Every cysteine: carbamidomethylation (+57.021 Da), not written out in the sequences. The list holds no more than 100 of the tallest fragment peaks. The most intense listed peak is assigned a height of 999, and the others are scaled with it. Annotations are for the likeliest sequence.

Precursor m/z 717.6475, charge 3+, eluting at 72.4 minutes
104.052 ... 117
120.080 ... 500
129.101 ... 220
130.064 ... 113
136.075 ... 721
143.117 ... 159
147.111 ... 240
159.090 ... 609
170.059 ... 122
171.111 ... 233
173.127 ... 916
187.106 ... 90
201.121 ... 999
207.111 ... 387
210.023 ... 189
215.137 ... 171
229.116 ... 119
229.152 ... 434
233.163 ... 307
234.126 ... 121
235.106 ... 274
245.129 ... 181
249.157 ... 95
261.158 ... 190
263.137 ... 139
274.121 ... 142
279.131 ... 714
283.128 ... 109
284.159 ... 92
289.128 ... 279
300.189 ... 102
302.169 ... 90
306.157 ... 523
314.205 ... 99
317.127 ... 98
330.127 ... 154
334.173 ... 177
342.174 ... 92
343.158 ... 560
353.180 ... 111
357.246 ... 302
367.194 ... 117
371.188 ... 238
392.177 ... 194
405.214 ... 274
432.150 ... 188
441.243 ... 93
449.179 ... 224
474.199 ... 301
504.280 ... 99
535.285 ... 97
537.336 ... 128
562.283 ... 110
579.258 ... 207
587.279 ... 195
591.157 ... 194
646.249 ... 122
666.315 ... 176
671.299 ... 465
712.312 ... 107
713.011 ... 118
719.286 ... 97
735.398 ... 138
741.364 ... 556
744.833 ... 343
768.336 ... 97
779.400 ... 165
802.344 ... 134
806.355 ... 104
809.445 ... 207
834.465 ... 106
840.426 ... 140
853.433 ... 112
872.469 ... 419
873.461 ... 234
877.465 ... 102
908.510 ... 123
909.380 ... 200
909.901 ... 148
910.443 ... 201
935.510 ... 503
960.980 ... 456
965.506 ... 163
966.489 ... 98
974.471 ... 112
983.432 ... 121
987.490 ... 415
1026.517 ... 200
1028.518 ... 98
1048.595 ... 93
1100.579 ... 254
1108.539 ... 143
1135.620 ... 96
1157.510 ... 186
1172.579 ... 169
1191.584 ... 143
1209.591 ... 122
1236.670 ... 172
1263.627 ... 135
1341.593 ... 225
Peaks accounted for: 283.13 (y2), 712.31 (y6), 1157.51 (y11), 579.26 (y11^2), 1341.59 (y13), 671.30 (y13^2), 744.83 (y14^2), 802.34 (y15^2), 449.18 (b3), 306.16 (a2), 120.08 (imm(F)), 136.08 (imm(Y)), 159.09 (imm(W))
Possible peptides:
- WFDVDFPSPGPHGGDKETY 0.90
PTMs: none; Molecular formula: C100H131N23O31; Monoisotopic mass: 2149.9381 Da; Error: -8.1 ppm; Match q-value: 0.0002; From protein: Mucin-5AC (MUC5AC, P98088); Measured neutral mass: 2149.921 Da; Termini: one end was not made by the enzyme; Order not fixed by the main ion series: W1-D3, P7-S8, P9-G13, G14-E17, T18-Y19

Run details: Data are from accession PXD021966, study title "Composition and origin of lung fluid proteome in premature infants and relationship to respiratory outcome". Species of origin: Homo sapiens. Digestion: trypsin. The peptide ions were fragmented by HCD; the mass spectrometer was Q Exactive.